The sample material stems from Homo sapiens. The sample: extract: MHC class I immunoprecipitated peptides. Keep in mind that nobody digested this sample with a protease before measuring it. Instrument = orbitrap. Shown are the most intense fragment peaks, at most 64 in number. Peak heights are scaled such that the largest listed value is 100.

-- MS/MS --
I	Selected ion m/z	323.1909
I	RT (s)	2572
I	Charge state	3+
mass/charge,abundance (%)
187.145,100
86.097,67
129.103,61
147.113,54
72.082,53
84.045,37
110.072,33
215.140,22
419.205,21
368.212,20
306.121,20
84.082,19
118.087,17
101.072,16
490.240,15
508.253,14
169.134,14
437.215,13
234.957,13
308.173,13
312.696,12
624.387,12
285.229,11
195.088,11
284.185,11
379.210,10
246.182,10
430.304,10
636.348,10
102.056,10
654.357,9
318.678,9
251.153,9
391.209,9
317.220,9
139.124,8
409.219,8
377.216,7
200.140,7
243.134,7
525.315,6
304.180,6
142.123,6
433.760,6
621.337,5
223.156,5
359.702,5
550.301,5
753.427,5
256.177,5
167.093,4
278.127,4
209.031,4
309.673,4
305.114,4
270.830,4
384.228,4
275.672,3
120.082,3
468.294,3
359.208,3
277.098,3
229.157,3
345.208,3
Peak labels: [(118.087, "y1+"), (246.182, "y2+"), (317.220, "y3+"), (430.304, "y4+"), (284.185, "y5++"), (624.387, "y6+"), (312.696, "y6++"), (753.427, "y7+"), (377.216, "y7++"), (433.760, "y8++"), (215.140, "b2+"), (229.157, "y2-NH3+"), (275.672, "y5-NH3++"), (304.180, "y6-NH3++"), (368.212, "y7-H2O++"), (187.145, "a2+"), (167.093, "int GH-CO"), (195.088, "int GH"), (200.140, "int AK"), (223.156, "int HL-CO"), (243.134, "int LE"), (251.153, "int HL"), (308.173, "int GHL"), (379.210, "int GHLA"), (437.215, "int LEGH"), (72.082, "immonium V"), (84.045, "immonium E-H2O"), (84.082, "immonium K-NH3"), (86.097, "immonium L/I"), (102.056, "immonium E"), (110.072, "immonium H")]
Suggested sequence: TLEGHLAKV
Match confidence: 99%
Mods: none
Calculated monoisotopic mass: 966.5498 Da
Precursor error: +1.1 ppm
Share of listed intensity explained: 60%
Backbone bonds with an ion: 8 of 8
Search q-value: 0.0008
Protein match: Kinesin-like protein KIFC1 (KIFC1, Q9BW19)
Residues: 187-195
Protein's organism: Homo sapiens